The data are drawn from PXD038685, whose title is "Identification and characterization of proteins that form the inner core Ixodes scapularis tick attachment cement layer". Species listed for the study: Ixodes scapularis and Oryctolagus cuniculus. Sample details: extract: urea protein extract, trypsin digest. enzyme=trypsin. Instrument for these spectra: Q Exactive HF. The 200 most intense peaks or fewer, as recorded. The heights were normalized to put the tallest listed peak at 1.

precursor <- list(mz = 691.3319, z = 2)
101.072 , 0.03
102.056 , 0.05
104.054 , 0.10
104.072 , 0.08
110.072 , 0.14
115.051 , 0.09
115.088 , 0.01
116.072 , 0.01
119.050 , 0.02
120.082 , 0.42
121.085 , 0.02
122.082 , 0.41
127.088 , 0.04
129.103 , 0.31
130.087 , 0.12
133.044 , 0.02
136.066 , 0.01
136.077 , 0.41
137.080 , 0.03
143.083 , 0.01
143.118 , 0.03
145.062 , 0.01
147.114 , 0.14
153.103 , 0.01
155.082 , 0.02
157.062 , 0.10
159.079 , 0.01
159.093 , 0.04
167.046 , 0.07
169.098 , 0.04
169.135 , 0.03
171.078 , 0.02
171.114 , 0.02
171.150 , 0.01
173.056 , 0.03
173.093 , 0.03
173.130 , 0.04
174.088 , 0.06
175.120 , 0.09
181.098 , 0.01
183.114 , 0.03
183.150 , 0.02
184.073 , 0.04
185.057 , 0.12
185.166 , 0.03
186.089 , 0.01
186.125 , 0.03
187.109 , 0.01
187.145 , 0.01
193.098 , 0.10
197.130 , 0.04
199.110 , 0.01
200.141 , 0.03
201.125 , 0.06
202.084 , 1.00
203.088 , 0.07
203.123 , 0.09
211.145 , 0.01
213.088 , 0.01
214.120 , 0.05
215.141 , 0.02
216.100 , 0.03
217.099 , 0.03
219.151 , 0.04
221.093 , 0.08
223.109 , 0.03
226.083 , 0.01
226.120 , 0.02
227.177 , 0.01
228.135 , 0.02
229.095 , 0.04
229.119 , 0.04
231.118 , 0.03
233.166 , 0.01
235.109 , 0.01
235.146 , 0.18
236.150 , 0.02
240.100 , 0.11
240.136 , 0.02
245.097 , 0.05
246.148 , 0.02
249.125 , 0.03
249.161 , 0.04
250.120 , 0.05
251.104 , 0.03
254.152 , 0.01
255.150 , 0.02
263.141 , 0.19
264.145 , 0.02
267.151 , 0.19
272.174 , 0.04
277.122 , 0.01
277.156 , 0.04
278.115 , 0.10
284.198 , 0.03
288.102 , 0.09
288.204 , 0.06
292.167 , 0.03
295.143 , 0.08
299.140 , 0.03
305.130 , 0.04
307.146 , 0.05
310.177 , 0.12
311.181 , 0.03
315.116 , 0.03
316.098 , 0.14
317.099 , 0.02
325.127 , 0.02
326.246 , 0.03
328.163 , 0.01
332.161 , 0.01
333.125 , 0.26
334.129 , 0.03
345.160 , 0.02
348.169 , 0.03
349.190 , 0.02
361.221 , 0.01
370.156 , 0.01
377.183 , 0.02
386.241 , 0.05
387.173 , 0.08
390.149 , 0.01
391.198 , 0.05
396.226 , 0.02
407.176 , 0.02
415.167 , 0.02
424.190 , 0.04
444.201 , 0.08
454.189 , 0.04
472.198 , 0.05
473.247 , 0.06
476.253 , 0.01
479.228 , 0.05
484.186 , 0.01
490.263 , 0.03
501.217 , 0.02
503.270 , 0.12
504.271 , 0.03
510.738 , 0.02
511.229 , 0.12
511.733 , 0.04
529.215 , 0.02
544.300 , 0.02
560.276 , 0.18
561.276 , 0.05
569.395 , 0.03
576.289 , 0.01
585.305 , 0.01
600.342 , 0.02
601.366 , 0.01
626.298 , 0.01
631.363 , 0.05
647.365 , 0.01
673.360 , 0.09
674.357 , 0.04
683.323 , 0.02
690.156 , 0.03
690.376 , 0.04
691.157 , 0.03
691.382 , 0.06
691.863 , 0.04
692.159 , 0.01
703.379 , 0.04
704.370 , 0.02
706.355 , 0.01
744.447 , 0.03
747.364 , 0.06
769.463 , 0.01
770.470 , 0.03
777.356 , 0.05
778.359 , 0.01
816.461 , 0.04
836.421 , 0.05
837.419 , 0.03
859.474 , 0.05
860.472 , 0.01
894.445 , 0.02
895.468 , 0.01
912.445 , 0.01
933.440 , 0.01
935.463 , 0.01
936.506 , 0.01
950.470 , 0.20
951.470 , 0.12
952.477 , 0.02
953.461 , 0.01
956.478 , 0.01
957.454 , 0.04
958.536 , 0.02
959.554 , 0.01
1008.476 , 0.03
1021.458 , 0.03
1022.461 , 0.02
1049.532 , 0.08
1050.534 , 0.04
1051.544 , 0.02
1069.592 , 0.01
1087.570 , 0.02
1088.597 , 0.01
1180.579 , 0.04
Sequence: SNMVNYISYYK
Conf.: 99%
Chemical formula: C63H92N14O19S
Monoisotopic mass: 1380.6384 Da
Precursor mass error: +7.9 ppm
Matched intensity: 39%
Labelled peaks: {"147.114": "y1 +K", "310.177": "y2 +Y", "473.247": "y3 +Y", "560.276": "y4 +S", "673.360": "y5 +I", "836.421": "y6 +Y", "950.470": "y7 +N", "1049.532": "y8 +V", "1180.579": "y9 +M", "202.084": "b2 +SN", "333.125": "b3 +M", "129.103": "y1-H2O", "130.087": "y1-NH3", "292.167": "y2-H2O", "933.440": "y7-NH3", "184.073": "b2-H2O", "185.057": "b2-NH3", "315.116": "b3-H2O", "316.098": "b3-NH3", "415.167": "b4-NH3", "529.215": "b5-NH3", "174.088": "a2", "305.130": "a3", "345.160": "int. NMV", "377.183": "int. VNY", "391.198": "int. NYI", "104.054": "immonium M", "136.077": "immonium Y", "137.080": "immonium Y M+1", "203.088": "b2 M+1", "311.181": "y2 M+1", "317.099": "b3-NH3 M+1", "334.129": "b3 M+1", "561.276": "y4 M+1", "674.357": "y5 M+1", "837.419": "y6 M+1", "951.470": "y7 M+1", "952.477": "y7 M+2", "1050.534": "y8 M+1", "1051.544": "y8 M+2"}